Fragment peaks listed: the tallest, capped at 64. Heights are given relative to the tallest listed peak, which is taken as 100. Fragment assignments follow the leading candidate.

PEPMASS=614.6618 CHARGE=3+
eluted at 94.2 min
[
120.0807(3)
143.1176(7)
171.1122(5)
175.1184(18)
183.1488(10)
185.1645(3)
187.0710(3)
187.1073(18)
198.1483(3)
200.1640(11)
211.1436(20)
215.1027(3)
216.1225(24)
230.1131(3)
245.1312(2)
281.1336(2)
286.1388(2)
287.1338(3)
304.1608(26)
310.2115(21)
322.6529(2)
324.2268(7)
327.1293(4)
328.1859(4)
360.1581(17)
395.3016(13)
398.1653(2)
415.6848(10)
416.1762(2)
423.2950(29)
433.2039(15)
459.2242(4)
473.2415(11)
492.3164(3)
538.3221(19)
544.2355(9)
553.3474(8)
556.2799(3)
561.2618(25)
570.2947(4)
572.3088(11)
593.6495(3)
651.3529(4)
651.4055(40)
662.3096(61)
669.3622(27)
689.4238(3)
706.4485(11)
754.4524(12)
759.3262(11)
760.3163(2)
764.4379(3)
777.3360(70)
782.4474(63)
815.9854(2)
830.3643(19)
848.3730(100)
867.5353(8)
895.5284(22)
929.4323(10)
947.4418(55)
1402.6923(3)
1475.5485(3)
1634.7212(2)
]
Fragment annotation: 175.1184 [y1 +R], 304.1608 [y2 +E], 433.2039 [y3 +E], 561.2618 [y4 +Q], 281.1336 [y4++], 662.3096 [y5 +T], 777.3360 [y6 +D], 848.3730 [y7 +A], 947.4418 [y8 +V], 211.1436 [b2 +LP], 324.2268 [b3 +I], 423.2950 [b4 +V], 651.4055 [b6 +ID], 782.4474 [b7 +M], 895.5284 [b8 +I], 287.1338 [y2-NH3], 416.1762 [y3-NH3], 544.2355 [y4-NH3], 322.6529 [y5-H2O++], 759.3262 [y6-H2O], 760.3163 [y6-NH3], 830.3643 [y7-H2O], 415.6848 [y7-H2O++], 929.4323 [y8-H2O], 764.4379 [b7-H2O], 183.1488 [a2], 395.3016 [a4], 754.4524 [a7], 867.5353 [a8], 143.1176 [internal VA-CO], 171.1122 [internal VA], 187.0710 [internal AD], 230.1131 [internal TQ], 245.1312 [internal MI], 286.1388 [internal VAD], 310.2115 [internal PIV], 328.1859 [internal VID], 360.1581 [internal IDM], 459.2242 [internal VIDM], 473.2415 [internal IDMI], 538.3221 [internal PIVID], 669.3622 [internal PIVIDM]
Leading candidate: LPIVIDMIVADTQEER - secure, 99%
Chemical formula: C80H136N20O27S
Mass error: +1.7 ppm
Matched intensity: 86%
Backbone bonds with an ion: 13 of 15
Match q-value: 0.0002
Protein: Pyruvate, phosphate dikinase (THSYN_04510, A0A2K8U4G1)
Residues: 577-592

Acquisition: The biological source of the sample is Candidatus Thiodictyon syntrophicum str. Cad16. Purple sulfur bacterium str. Cad16T cultures were incubated in dialysis bags in the Lake Cadagno chemocline for three months. Samples were taken during day (light) and night (dark) to compare the proteome by label-free quantitative proteomics. The digestion used trypsin. For these measurements the instrument was Q Exactive and fragmentation was done by HCD.